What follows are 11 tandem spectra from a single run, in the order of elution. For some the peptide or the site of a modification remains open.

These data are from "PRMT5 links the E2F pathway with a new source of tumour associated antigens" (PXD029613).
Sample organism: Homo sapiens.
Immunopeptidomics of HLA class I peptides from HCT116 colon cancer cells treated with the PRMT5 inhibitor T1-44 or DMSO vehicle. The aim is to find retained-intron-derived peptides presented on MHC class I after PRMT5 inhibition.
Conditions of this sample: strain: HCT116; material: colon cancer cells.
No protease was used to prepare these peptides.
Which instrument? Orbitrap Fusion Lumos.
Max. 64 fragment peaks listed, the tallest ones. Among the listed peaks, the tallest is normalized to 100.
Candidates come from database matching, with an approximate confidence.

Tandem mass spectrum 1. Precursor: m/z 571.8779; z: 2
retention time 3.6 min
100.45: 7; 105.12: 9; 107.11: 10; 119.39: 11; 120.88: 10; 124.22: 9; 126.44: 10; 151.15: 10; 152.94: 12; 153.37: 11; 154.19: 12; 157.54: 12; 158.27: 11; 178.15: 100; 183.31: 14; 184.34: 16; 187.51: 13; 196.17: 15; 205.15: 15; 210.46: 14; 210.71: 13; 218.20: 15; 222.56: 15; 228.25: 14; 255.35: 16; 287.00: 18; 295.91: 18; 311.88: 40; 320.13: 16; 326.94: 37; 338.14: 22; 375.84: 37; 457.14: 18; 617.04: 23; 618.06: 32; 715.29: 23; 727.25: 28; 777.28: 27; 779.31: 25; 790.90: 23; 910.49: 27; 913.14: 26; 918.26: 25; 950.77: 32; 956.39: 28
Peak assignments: nothing assigned
Assignment: no peptide assigned

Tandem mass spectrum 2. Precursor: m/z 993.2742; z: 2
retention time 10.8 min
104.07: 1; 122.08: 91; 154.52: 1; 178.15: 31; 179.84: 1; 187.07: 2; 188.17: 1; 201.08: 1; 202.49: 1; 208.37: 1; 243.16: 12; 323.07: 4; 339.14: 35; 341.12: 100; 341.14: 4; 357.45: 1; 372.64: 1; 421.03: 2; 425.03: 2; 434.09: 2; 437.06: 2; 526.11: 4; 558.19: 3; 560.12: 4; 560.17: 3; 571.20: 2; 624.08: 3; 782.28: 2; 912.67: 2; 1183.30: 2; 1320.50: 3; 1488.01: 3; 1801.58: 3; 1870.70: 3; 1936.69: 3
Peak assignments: nothing assigned
Assignment: no peptide assigned

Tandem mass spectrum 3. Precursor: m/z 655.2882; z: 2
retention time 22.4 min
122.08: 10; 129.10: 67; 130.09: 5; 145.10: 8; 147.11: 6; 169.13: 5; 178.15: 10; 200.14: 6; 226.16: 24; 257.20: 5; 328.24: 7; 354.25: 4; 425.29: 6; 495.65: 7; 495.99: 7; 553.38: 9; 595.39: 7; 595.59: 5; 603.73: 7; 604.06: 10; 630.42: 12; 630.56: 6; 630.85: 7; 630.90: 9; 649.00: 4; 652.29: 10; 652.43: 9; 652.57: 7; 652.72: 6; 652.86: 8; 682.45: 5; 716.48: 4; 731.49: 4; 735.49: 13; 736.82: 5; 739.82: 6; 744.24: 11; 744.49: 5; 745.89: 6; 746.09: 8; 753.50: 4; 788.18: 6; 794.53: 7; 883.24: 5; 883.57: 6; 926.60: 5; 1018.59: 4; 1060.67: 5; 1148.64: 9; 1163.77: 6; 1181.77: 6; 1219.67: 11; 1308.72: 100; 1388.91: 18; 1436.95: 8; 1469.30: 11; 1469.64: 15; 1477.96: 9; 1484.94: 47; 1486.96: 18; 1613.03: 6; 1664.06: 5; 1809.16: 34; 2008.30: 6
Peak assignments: nothing assigned
Assignment: unidentified

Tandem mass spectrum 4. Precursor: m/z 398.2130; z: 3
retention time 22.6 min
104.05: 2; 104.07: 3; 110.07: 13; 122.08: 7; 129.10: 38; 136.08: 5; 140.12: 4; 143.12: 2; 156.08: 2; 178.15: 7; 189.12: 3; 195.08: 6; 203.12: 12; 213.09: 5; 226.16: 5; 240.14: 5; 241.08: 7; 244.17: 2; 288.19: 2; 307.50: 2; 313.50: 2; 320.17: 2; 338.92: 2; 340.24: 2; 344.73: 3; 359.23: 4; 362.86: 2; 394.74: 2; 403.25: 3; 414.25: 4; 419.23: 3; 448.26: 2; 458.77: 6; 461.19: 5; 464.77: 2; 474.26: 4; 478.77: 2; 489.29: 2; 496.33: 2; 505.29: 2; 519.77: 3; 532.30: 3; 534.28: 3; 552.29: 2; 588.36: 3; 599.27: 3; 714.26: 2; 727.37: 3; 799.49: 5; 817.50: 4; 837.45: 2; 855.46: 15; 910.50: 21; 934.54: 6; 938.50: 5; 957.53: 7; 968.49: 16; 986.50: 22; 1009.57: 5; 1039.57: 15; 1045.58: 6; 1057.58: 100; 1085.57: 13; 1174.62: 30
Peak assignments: y2+ 189.12, y4+ 448.26, y7++ 403.25, y8+ 934.54, y9++ 532.30, b9++ 552.29, y7-NH3++ 394.74, y8-H2O++ 458.77, y9-H2O+ 1045.58, b2-H2O+ 241.08, b5-H2O+ 599.27, b6-H2O+ 727.37, b7-H2O+ 855.46, b8-H2O+ 986.50, b9-H2O+ 1085.57, TKKM internal 489.29, M immonium 104.05
Assignment: EEEKTKKMVA [firm, 99%]
Cleavages seen: 6 of 9

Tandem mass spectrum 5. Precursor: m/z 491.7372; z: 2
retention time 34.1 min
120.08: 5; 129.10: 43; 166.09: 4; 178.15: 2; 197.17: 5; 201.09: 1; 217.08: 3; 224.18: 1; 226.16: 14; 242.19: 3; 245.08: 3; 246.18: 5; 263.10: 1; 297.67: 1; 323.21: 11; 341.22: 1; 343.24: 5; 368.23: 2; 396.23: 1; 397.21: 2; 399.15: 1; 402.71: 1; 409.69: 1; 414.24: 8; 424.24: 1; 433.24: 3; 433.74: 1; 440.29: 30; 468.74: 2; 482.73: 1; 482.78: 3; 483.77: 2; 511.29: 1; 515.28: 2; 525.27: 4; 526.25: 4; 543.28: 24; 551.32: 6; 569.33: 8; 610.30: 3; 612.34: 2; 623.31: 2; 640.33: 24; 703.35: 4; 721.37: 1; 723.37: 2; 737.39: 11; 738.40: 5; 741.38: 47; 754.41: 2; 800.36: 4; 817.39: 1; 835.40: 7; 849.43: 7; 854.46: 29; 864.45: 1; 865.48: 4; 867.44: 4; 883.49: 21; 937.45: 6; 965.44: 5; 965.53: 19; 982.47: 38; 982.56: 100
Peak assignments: y1+ 166.09, y5+ 610.30, y6+ 738.40, y7+ 867.44, b2+ 245.08, b6+ 703.35, b7+ 817.39, y2-NH3+ 263.10, y6-NH3+ 721.37, y7-H2O+ 849.43, b7-NH3+ 800.36, a2+ 217.08, p-H2O++ 482.73, p+ 982.47, F immonium 120.08
Assignment: DEKKMANF [good, 90%]
Cleavages seen: 5 of 7
Probably mixed in: KIGDEPPKV, 2+, precursor 491.78. Ions: b2+ 242.19, y2+ 246.18, y3+ 343.24, b4+ 414.24, y4+ 440.29, b5+ 543.28, y5+ 569.33, b6+ 640.33, b7+ 737.39, y7+ 741.38, y8+ 854.46, b8+ 865.48

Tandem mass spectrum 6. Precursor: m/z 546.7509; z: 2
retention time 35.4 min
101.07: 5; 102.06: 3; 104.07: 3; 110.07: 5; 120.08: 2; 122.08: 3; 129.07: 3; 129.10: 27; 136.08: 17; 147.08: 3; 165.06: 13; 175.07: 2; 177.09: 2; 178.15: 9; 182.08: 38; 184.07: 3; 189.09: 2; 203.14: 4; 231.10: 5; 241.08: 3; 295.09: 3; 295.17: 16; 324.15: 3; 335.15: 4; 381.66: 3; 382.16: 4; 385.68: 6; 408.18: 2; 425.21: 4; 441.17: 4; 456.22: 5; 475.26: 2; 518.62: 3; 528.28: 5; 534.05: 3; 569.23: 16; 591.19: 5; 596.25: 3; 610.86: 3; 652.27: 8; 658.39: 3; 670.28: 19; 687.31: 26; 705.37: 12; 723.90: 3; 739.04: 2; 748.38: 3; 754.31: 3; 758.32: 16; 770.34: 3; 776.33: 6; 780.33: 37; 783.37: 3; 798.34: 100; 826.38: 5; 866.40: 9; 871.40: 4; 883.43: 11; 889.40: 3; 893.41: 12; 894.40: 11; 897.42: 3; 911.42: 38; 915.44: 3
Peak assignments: y1+ 182.08, y2+ 295.17, b2+ 175.07, b4+ 441.17, b5+ 569.23, b6+ 670.28, b7+ 798.34, b8+ 911.42, b8++ 456.22, b6-H2O+ 652.27, b7-H2O+ 780.33, b8-H2O+ 893.41, b8-NH3+ 894.40, a2+ 147.08, a7+ 770.34, a8+ 883.43, Q immonium 101.07, E immonium 102.06, H immonium 110.07, Y immonium 136.08
Assignment: SSEHQTQLY [good, 95%]
Cleavages seen: 6 of 8

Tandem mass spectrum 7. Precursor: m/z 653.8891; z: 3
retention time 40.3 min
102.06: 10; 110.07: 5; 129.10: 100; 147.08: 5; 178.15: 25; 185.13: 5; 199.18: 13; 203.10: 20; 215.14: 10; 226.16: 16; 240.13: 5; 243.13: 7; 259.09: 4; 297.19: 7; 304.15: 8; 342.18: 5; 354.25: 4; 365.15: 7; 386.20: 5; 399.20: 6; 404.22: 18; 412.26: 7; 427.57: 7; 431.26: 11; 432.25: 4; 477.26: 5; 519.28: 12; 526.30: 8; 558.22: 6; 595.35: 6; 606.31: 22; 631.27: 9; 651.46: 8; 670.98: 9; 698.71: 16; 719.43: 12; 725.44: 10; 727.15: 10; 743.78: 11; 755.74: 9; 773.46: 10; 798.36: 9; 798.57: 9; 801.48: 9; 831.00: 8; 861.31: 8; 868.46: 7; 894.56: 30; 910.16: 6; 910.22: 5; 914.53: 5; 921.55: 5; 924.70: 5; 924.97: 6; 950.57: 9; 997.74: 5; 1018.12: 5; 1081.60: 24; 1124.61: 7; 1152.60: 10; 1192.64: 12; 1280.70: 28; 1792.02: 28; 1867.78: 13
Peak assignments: nothing assigned
Assignment: unidentified

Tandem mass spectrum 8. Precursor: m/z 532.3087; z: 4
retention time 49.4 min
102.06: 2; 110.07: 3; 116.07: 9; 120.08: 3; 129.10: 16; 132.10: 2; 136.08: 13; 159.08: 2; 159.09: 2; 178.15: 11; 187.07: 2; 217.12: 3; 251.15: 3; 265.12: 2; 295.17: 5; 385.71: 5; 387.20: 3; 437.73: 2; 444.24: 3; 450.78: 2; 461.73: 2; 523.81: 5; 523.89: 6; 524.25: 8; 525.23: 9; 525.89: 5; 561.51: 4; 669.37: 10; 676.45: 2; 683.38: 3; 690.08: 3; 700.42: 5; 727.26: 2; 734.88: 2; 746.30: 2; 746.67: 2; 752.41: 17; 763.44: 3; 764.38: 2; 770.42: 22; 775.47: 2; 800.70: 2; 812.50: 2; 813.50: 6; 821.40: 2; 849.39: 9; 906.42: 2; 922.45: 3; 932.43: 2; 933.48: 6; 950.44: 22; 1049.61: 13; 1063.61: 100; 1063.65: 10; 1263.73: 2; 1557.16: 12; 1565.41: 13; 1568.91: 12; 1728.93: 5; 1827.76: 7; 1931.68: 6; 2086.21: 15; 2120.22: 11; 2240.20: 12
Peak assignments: nothing assigned
Assignment: unidentified

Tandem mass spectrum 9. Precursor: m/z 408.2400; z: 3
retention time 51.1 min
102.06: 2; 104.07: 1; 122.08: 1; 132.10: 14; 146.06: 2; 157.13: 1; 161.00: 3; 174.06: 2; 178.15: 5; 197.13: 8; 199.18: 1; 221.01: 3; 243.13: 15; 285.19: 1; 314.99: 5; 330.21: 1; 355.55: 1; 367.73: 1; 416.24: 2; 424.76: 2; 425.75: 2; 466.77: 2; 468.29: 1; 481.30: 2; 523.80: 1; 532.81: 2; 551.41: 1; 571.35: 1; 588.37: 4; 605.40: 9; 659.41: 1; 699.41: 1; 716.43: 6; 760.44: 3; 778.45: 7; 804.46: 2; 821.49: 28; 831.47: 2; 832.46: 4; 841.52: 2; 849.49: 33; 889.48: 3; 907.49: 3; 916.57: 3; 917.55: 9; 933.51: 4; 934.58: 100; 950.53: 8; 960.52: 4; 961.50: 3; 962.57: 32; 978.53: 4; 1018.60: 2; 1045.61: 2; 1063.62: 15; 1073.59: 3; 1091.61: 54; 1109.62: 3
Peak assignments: nothing assigned
Assignment: none found

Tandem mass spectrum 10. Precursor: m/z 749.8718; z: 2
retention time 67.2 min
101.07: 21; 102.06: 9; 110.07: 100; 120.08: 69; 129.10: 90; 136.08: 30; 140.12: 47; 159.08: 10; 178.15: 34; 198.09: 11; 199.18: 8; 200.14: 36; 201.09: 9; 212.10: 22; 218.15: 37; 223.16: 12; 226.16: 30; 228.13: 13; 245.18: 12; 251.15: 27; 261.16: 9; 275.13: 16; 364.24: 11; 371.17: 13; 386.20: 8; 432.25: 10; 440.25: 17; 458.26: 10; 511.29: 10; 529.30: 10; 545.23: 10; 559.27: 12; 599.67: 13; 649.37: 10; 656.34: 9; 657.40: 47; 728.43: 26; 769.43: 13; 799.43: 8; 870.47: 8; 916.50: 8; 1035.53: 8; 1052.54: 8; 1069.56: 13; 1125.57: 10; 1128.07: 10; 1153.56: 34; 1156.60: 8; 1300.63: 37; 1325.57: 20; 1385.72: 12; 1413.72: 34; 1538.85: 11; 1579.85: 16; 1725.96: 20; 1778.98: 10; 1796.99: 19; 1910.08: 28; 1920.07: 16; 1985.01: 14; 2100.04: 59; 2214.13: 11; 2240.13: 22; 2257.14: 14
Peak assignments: nothing assigned
Assignment: unidentified

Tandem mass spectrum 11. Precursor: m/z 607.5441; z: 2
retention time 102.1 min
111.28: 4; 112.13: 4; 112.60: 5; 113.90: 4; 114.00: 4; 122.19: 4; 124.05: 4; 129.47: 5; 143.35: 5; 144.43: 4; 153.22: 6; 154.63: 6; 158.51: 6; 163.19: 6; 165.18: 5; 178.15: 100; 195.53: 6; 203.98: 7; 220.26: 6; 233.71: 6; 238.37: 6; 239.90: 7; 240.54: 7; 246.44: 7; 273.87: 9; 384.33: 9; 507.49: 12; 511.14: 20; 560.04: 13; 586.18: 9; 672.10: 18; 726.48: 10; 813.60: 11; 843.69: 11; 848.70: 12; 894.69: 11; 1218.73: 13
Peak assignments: nothing assigned
Assignment: unidentified